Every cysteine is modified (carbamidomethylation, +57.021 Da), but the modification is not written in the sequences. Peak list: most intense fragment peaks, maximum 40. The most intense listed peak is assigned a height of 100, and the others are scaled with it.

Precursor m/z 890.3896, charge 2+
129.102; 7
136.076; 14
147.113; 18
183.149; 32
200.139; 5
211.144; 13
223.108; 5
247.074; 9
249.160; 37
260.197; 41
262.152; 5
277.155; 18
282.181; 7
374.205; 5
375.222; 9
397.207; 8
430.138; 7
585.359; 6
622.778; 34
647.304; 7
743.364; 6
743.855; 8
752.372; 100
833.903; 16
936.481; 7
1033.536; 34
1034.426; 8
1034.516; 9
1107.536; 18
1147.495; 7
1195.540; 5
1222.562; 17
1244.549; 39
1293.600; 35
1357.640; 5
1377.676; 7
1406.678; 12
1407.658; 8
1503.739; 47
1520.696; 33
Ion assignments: 147.113 is y(1) +K | 936.481 is y(8) | 1033.536 is y(9) +P | 247.074 is b(2) +MD | 129.102 is y(1)-18 | 136.076 is Y immonium
Interpretation: MDAPDGCPPAVYEVMK (highly likely, 90%)
Formula: C76H118N18O25S3
Error: -1.8 ppm
Matched intensity: 13%
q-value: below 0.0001
Neutral mass: 1778.765 Da
Stretches of unproven order: M1-D2, A3-C7, P9-M15

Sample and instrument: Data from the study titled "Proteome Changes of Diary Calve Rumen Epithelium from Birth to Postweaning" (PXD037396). The sample material stems from Bos taurus. Conditions of this sample: strain: Holstein; material: rumen epithelium. Cleaved with trypsin. These are HCD spectra acquired on Q Exactive HF.